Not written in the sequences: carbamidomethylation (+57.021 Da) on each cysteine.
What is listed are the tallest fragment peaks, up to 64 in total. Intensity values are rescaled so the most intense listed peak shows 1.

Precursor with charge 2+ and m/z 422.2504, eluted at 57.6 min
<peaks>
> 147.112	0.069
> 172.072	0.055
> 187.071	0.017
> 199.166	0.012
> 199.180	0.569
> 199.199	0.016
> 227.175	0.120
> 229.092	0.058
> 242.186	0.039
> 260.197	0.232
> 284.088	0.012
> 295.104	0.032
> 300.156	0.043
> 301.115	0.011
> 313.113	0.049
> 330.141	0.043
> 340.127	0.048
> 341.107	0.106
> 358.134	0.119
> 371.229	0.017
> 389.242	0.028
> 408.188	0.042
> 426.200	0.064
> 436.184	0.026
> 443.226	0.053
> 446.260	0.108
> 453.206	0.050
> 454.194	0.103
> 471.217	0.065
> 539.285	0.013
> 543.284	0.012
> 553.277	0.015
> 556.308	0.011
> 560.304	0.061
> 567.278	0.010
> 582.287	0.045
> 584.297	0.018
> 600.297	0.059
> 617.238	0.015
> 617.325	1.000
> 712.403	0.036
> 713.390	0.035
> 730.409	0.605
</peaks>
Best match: ILGNGELK
Est. probability: 99%
Lower-ranked matches: none
Molecular formula: C37H66N10O12
Theoretical neutral mass: 842.4862 Da
Error: +0.1 ppm
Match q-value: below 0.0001
Ions assigned: y6 = 617.325, y7 = 730.409, a2 = 199.180, y2 = 260.197, b2 = 227.175, internal-GNGE = 358.134, y4 = 446.260, y1 = 147.112, y5 = 560.304, y6-NH3 = 600.297, internal-GNG = 229.092, internal-GN = 172.072, internal-GEL = 300.156, y2-H2O = 242.186, y7-H2O = 712.403, y3 = 389.242, b6 = 584.297, internal-GE = 187.071, y3-H2O = 371.229, internal-NGE = 301.115, a6 = 556.308, b6-NH3 = 567.278

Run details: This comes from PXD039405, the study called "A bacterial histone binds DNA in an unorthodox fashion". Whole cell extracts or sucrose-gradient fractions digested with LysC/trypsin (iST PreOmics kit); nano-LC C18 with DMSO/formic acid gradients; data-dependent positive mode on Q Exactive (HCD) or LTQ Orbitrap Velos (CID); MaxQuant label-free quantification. The proteins had been digested by trypsin. Fragmentation used: HCD.